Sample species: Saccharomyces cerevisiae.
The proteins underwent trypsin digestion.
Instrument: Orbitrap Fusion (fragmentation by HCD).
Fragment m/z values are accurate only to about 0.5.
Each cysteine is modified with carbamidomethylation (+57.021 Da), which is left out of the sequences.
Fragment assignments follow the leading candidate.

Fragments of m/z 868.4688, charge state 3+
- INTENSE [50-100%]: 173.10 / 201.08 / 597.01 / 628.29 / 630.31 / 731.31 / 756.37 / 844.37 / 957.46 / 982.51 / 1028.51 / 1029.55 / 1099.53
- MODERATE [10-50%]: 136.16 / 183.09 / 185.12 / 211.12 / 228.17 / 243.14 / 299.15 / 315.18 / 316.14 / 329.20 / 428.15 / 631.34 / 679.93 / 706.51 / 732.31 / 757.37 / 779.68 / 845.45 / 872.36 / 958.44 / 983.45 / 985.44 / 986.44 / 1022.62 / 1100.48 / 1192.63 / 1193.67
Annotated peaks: y1 185.12, y3 428.15, y6 756.37, y8 982.51, y10 1192.63, y10++ 597.01, b8 872.36, b9 985.44, b13++ 706.51, y5 or b6 628.29, y8 iso1 983.45, b9 iso1 986.44, y10 iso1 1193.67
Candidate: IGTINEEDILANQPLLLQSIQDR(+10), 90%
Formula: C106[13C]6H189N27[15N]4O39
Calculated monoisotopic mass: 2602.3842 Da
Precursor error: +0.2 ppm
Intensity explained: 31%
Cleavages seen: 7 of 22
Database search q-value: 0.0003
Species: Saccharomyces cerevisiae
Order not fixed by the main ion series: I1-D8, L10-Q13, P14-L15, Q18-I20, Q21-D22